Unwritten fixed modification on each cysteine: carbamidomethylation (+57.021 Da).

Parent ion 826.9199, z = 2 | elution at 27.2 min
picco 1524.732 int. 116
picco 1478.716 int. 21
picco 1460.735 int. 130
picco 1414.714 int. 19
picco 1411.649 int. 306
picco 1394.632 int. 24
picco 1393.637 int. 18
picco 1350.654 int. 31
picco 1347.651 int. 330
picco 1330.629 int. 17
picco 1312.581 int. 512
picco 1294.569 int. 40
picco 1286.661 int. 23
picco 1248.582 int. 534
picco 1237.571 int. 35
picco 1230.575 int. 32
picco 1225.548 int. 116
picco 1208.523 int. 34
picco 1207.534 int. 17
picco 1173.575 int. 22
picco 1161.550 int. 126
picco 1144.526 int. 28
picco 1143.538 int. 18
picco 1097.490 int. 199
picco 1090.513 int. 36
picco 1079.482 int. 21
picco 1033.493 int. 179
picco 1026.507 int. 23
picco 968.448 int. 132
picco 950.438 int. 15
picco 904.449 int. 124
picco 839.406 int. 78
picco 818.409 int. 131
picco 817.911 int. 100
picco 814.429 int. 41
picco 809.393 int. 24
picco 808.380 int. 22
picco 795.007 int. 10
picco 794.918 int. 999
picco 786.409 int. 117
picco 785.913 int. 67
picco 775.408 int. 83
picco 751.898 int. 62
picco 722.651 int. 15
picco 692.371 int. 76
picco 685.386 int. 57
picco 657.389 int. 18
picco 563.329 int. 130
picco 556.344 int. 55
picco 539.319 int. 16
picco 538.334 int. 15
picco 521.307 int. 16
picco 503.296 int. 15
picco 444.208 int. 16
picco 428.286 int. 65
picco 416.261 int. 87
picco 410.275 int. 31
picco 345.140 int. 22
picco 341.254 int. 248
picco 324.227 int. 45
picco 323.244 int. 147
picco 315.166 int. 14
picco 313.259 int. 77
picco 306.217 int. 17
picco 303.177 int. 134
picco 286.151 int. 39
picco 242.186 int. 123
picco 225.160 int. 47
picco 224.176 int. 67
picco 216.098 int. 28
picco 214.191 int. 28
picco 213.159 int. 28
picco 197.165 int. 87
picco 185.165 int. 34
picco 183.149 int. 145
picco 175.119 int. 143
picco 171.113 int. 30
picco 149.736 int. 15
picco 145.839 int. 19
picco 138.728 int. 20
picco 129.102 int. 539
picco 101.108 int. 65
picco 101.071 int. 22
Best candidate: KLVSQEEM[Oxidation]EFIQR
Match probability: 99%
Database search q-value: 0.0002 | Taxon: Homo sapiens | Observed mass: 1651.825 Da | Residues the ladder does not order: none
Interpreted peaks: y1 (175.119) | y2 (303.177) | y3 (416.261) | y4 (563.329) | y5 (692.371) | y6 (839.406) | y7 (968.448) | y8 (1097.490) | y9 (1225.548) | y10 (1312.581) | y11 (1411.649) | y12 (1524.732) | b2 (242.186) | b3 (341.254) | b4 (428.286) | b5 (556.344) | b6 (685.386) | b7 (814.429) | b9 (1090.513) | b10 (1237.571) | b11 (1350.654) | b12 (1478.716) | y2-17 (286.151) | y6-64 (775.408) | y7-64 (904.449) | y7-18 (950.438) | y8-64 (1033.493) | y8-18 (1079.482) | y9-64 (1161.550) | y9-18 (1207.534) | y9-17 (1208.523) | y10-64 (1248.582) | y10-18 (1294.569) | y11-64 (1347.651) | y11-18 (1393.637) | y11-17 (1394.632) | y12-64 (1460.735) | b2-18 (224.176) | b2-17 (225.160) | b3-18 (323.244) | b3-17 (324.227) | b4-18 (410.275) | b5-18 (538.334) | b5-17 (539.319) | b9-64 (1026.507) | b10-64 (1173.575) | b11-64 (1286.661) | b12-64 (1414.714) | a1 (101.108) | a2 (214.191) | a3 (313.259) | a6 (657.389) | p-64^2 (794.918) | p-18^2 (817.911) | p-17^2 (818.409) | int. LV-28 (185.165) | int. LV (213.159) | int. SQ (216.098) | int. VSQ (315.166) | int. SQE (345.140) | int. VSQE (444.208) | imm Q (101.071)

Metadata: Biological source: Homo sapiens. Sample conditions: material: right atrium biopsy; clinical group: mitral valve regurgitation; fraction: 6. Digestion enzyme: trypsin. Measured on Q Exactive (HCD).